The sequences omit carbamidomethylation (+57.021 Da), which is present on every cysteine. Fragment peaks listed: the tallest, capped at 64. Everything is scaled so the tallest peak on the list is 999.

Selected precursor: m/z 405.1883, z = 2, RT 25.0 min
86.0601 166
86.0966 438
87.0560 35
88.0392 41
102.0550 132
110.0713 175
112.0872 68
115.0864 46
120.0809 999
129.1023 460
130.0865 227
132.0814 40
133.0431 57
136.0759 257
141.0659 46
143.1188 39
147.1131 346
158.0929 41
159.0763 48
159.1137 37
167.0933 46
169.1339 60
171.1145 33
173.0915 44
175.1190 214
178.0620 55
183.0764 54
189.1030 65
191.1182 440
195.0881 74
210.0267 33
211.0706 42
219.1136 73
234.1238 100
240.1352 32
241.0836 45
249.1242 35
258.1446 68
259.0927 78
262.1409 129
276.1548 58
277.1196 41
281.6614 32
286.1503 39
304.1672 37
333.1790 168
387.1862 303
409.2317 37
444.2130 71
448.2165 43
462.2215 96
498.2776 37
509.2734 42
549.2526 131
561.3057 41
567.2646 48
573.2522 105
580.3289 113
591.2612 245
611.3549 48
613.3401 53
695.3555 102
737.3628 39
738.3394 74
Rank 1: AFEEADK, probability 99%
Mods: none | Theoretical neutral mass: 808.3603 Da | Precursor error: +2.2 ppm | Cleavages seen: 6 of 6 | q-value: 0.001 | Protein match: vesicle-fusing ATPase (ter94, Q2V0H5) | Residues: 287-293 | Measured neutral mass: 808.362 Da
Fragment ions:
imm(F): 120.0809
y1-H2O+: 129.1023
a2+: 191.1182
y1+: 147.1131
y5+: 591.2612
y1-NH3+: 130.0865
y3+: 333.1790
imm(E): 102.0550
y2+: 262.1409
y5-H2O+: 573.2522
y4+: 462.2215
int. EE: 259.0927
y6+: 738.3394
b2+: 219.1136
y4-H2O+: 444.2130
int. EE-H2O: 241.0836
imm(D): 88.0392
int. FE: 277.1196
int. FE-CO: 249.1242

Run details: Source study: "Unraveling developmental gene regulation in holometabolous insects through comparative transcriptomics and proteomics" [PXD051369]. Source organism: Bombyx mori. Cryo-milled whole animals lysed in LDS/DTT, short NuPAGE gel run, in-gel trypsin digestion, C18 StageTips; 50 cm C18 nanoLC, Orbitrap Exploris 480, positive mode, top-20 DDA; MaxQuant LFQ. Experimental condition: material: whole animal; time: egg, freshly laid (white); stage: egg. Proteolysis was carried out with trypsin. Instrument: Orbitrap Exploris 480; fragmentation: HCD.